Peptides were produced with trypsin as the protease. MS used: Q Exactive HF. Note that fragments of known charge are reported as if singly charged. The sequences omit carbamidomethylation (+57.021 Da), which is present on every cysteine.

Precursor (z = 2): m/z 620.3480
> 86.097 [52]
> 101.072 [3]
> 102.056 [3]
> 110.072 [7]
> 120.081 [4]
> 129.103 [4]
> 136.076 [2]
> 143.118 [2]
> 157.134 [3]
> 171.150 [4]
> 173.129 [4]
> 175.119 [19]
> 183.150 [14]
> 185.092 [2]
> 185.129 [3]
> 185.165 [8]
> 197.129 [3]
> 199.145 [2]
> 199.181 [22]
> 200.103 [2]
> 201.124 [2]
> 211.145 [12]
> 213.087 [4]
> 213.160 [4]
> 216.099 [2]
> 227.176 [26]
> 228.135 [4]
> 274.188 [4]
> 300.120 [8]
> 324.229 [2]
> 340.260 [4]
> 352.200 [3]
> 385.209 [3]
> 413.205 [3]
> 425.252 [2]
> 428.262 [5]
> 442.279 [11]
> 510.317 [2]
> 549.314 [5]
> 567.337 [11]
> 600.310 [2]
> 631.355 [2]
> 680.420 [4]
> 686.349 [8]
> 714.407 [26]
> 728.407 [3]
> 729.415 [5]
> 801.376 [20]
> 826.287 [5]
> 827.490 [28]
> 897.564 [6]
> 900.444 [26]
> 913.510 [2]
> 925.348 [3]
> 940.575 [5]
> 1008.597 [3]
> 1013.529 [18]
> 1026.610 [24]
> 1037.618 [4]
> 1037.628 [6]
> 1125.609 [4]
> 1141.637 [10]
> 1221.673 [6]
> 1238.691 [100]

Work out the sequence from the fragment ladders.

The precursor ion at m/z 620.3480 carries charge 2+, so its neutral mass is 1238.681 Da.

y ladder (C-terminus first), start = water + proton (19.018):
y1 175.119: +156.101 = R
y2 274.188: +99.069 = V
y4 442.279: +168.091 = a gap that fits A + P (order open)
y6 686.349: +244.070 = a gap that fits D + E, or M(+15.99) + P (order open)
y7 801.376: +115.027 = D
y8 900.444: +99.068 = V
y9 1013.529: +113.085 = L/I
MH+ exceeds the last y ion by 226.16, corresponding to possibly L/I + L/I

b fragments, read from the N-terminus, starting with one proton (1.007):
b2 227.176: +226.169 = possibly L/I + L/I
b3 340.260: +113.084 = L/I

From these steps alone: <gap 226.169>LVD<gap 244.070><gap 168.091>VR. I and L are not distinguished.

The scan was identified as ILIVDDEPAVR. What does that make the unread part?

IL accounts for the 226.169 gap (calc. 226.168).
DE accounts for the 244.070 gap (calc. 244.070).
PA accounts for the 168.091 gap (calc. 168.090).
The peptide's calculated mass is 1238.687 Da.

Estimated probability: 99%
Peaks accounted for:
imm. L/I 86.097
imm. E 102.056
y1 175.119
a2 199.181
b2 227.176
y2 274.188
b3 340.260
y4-NH3 425.252
y4 442.279
y6 686.349
y7 801.376
y8 900.444
y9 1013.529